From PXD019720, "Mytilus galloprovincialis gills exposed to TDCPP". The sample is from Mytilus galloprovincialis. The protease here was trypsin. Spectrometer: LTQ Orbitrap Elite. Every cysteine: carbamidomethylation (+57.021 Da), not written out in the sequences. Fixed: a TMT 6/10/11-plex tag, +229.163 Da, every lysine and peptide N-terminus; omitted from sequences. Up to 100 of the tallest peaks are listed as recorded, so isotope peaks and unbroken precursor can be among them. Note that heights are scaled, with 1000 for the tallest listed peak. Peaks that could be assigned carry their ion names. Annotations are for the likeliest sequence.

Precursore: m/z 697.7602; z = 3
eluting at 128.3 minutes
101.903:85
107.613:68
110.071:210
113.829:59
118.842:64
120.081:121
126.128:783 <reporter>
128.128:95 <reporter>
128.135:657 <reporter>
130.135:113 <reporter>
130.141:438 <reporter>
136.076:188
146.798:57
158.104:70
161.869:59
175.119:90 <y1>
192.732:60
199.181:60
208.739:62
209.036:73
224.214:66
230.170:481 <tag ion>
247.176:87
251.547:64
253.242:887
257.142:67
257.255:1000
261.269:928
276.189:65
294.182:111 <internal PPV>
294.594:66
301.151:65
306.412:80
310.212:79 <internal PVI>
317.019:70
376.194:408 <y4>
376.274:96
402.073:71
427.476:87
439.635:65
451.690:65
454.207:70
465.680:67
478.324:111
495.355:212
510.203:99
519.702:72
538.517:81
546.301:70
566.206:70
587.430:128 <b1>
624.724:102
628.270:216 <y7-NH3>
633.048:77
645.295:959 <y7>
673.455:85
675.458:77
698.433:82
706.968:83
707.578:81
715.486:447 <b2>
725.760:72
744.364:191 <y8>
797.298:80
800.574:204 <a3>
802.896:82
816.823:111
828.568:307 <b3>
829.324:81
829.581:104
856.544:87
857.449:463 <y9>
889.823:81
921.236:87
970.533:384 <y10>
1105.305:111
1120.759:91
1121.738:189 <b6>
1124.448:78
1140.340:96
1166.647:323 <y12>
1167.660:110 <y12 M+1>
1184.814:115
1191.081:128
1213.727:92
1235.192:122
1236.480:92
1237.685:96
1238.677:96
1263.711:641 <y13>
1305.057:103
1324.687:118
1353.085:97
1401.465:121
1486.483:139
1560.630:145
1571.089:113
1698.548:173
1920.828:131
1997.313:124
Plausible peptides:
* KQLPPVILVPGDGGSR (99%)
Modified residues: only the fixed ones
Elemental formula: C89[13C]8H165N23[15N]2O25
Theoretical neutral mass: 2090.2618 Da
Precursor error: -1.4 ppm
Explained intensity: 45%
Cleavages seen: 10 of 15
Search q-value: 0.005
Protein match: Lysophospholipase III (MGAL_10B048861, A0A8B6FFE2)
Residues: 19-34
Protein's organism: Mytilus galloprovincialis
Termini: one end was not made by the enzyme
Order taken from the database: P5-V6, P10-D12, G13-S15